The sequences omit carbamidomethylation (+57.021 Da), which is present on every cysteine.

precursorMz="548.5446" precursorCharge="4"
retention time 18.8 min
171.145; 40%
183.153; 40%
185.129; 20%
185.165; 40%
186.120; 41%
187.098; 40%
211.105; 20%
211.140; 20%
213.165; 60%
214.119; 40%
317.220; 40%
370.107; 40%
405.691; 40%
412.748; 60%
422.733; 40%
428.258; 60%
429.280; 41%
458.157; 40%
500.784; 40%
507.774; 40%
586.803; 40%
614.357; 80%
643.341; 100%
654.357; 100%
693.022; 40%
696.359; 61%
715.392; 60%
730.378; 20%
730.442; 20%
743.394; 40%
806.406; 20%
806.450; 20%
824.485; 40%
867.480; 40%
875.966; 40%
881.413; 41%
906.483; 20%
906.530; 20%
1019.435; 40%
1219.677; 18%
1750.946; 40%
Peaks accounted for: 643.34 = y11(2+); 186.12 = a2; 214.12 = b2; 422.73 = y7(2+); 586.80 = y10(2+); 743.39 = y13(2+); 875.97 = y15(2+); 1750.95 = y15; 906.48 = b8
Possible peptides:
1. NVQVHQSILEAQAAELRER: 0.90
Mods: none
Calculated mass: 2190.1505 Da
Explained intensity: 24%
Bonds covered: 6 of 18
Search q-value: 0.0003

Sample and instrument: Sample conditions: organism: Schwanniomyces etchellsii; strain: CECT 11406; material: yeast cells. Protease for the digest: trypsin. Mass spectrometer used: TripleTOF 6600+.